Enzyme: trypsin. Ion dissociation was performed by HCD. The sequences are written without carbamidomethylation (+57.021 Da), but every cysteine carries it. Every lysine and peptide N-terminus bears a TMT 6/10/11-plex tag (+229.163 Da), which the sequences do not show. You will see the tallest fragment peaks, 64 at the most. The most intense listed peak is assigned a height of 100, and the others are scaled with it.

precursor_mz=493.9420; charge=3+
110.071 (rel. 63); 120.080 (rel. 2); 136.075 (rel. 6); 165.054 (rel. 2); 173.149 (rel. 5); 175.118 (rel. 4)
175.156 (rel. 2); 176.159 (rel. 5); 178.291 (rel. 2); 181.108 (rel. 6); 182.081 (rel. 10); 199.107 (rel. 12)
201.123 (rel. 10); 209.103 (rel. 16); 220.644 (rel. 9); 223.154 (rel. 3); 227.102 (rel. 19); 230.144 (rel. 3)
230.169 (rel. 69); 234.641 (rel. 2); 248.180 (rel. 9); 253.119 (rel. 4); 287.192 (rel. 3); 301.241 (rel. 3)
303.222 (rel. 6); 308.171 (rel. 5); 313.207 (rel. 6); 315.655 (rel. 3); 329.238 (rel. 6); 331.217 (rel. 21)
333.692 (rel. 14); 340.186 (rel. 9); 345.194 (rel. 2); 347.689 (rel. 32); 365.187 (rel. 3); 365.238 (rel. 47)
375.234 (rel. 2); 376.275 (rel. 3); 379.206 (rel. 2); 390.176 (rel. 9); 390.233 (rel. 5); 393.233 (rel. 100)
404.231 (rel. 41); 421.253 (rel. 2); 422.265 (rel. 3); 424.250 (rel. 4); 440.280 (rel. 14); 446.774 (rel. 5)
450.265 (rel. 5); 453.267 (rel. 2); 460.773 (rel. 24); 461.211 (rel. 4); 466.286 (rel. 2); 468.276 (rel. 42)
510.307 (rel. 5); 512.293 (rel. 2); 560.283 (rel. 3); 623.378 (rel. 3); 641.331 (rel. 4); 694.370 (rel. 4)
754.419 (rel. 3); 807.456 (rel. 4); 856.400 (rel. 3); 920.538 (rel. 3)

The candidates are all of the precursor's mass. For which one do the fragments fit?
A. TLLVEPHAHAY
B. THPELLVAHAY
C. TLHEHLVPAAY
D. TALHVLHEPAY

B - THPELLVAHAY. Matched b and y ions: 6 for A, 15 for B, 3 for C and 4 for D.

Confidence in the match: secure
Identified fragments: y1 182.081, y2 253.119, y3 390.176, y4 461.211, y5 560.283, b1 331.217, b2 468.276, b2++ 234.641, b4 694.370, b4++ 347.689, b5 807.456, b5++ 404.231, b6 920.538, b6++ 460.773, b7++ 510.307, b2-H2O 450.265, a1 303.222, a2 440.280, internal AH-CO 181.108, internal PE-CO 199.107, internal AH 209.103, internal PE 227.102, internal VAH 308.171, internal PEL 340.186, internal VAHA 379.206, internal LVAH 421.253, internal PELL 453.267, internal PELLVA 623.378, H immonium 110.071, Y immonium 136.075, intact tag 230.169